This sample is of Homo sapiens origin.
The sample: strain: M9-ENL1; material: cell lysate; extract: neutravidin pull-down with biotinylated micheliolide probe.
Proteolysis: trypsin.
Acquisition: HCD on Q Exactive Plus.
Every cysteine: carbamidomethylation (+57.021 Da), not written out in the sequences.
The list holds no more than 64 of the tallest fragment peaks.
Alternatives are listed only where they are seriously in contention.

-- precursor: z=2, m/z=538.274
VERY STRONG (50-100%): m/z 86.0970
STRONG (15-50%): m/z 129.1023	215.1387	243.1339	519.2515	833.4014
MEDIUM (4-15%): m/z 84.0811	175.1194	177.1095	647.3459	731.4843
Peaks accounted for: y1 175.12, y4 519.25, y5 647.35, b2 243.13, a2 215.14, imm. K-17 84.08, imm. L/I 86.10
Matches:
  IEDAKESQR (confidence 0.99)
PTMs: none; Elemental formula: C43H74N14O18; Calculated monoisotopic mass: 1074.5306 Da; Cleavages seen: 4 of 8; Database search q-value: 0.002; Protein: Nuclear autoantigenic sperm protein (NASP, P49321); Protein positions: 653-661; Observed mass: 1074.533 Da